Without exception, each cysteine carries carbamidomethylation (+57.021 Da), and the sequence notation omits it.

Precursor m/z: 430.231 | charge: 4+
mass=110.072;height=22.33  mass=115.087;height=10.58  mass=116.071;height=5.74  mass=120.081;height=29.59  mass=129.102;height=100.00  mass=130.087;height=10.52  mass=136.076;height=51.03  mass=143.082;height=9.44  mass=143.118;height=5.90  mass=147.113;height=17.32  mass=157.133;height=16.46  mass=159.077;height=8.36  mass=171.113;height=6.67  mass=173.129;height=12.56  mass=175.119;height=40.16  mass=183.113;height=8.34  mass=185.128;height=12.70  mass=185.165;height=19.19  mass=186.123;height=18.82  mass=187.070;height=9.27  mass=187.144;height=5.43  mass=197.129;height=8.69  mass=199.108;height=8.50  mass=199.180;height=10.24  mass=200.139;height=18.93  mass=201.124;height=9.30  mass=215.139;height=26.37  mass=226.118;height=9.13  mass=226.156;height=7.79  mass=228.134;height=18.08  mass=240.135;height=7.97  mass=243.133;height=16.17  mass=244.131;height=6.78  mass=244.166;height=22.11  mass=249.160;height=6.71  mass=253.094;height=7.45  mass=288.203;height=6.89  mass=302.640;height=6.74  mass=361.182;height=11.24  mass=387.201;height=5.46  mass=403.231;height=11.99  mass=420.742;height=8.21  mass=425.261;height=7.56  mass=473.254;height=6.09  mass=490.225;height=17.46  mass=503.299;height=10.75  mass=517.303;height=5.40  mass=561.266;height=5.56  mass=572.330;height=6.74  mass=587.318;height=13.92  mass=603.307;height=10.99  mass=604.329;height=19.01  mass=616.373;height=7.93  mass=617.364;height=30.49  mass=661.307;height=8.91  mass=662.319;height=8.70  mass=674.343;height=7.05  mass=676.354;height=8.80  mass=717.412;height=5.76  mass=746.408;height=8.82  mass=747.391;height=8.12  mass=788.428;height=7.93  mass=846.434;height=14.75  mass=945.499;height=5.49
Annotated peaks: 110.07 = imm H | 175.12 = y1 | 253.09 = b2 | 361.18 = y3 | 490.23 = y4 | 603.31 = y5 | 788.43 = y7
Possible identities:
1. DHIHAGTVVGKLEGER | 0.90
PTMs: none
Molecular formula: C73H120N24O24
Calculated mass: 1716.8907 Da
Matched intensity: 13%
Backbone bonds with an ion: 6 of 15
Termini: one end was not made by the enzyme
Residues whose order the peaks leave open: D1-H2, I3-V9, G10-K11, G14-E15

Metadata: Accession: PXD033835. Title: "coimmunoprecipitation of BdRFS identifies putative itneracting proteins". Taxon: Brachypodium distachyon. The study looks for proteins that interact with the Brachypodium distachyon Regulator of Stress and Flowering protein (BdRFS) in healthy leaf tissue. An N-terminally His-SUMO-tagged BdRFS, truncated by its first 45 residues to make it soluble, was used as bait for co-immunoprecipitation, and the eluted proteins were identified by LC-MS/MS. Sample conditions: material: leaf; health: healthy; extract: co-immunoprecipitation eluate, in-gel trypsin digest. The proteins had been digested by trypsin. The instrument was Q Exactive HF, and the fragmentation method was HCD.